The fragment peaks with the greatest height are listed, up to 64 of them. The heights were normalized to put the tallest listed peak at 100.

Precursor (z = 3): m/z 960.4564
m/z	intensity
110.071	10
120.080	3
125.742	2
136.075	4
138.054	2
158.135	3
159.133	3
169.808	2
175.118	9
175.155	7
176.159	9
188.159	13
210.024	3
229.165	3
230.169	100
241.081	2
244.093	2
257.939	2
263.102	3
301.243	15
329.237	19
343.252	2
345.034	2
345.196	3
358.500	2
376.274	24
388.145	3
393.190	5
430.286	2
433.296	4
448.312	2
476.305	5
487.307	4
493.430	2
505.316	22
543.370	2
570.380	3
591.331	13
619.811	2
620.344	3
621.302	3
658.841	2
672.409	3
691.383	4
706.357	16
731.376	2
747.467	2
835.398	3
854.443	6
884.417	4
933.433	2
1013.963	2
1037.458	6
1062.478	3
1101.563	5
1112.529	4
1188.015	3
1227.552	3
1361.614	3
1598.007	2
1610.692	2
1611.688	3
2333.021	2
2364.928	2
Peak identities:
- immonium F, 120.080
- immonium Y, 136.075
- tag ion, 230.169
- int. FD, 263.102
- a1, 301.243
- b1, 329.237
- y1, 376.274
- a2, 448.312
- b2, 476.305
- y2-18, 487.307
- y2, 505.316
- b3, 591.331
- y3, 620.344
- y4, 691.383
- b4, 706.357
- int. DEK[+229.1629]E, 731.376
- b5, 835.398
- y5, 854.443
- b11(2+), 884.417
- b7, 1037.458
- y7, 1112.529
- b16(2+), 1188.015
- y8, 1227.552
Best hit: [+229.1629]-VFDDESDEK[+229.1629]EDEEYADEK[+229.1629]
Confidence: very strong
Bond coverage: 13 of 17
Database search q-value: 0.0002
Species: Homo sapiens
Precursor neutral mass: 2878.347 Da
Residues the ladder does not order: S6-D7, E8-E10

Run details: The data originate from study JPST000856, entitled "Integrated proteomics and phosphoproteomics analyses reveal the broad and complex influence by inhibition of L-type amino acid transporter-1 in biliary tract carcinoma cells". organism=Homo sapiens. Sample details: strain: KKU-213; material: biliary tract cancer cells; extract: whole proteome. Cleaved with trypsin. Acquisition was done on Q Exactive.